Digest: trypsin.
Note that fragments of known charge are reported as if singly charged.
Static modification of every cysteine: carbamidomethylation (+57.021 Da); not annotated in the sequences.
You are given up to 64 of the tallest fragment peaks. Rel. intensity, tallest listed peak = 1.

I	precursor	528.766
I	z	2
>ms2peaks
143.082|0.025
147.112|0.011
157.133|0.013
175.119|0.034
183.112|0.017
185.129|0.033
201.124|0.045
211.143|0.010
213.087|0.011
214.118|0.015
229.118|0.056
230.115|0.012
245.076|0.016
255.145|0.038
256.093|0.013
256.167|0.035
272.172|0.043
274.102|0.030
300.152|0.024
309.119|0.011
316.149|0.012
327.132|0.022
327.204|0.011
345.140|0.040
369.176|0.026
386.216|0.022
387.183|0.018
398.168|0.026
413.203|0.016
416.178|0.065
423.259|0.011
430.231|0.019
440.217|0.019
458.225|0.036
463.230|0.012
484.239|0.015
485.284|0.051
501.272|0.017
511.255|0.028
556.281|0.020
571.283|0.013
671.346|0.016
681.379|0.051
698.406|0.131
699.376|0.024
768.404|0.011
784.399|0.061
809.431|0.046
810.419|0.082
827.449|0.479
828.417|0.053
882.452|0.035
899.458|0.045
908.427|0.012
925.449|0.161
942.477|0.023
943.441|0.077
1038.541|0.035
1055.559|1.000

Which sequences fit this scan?
LDEFEYIK
Chance of being right: 0.95

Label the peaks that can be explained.
147.112: y1 | 423.259: y3 | 699.376: y5 | 828.417: y6 | 943.441: y7 | 229.118: b2 | 201.124: a2

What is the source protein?
Inositol hexakisphosphate and diphosphoinositol-pentakisphosphate kinase (LOC118266837, A0A9R0E4Z7, Spodoptera frugiperda), residues 87 to 94; it is shared, with other genes numbering 2.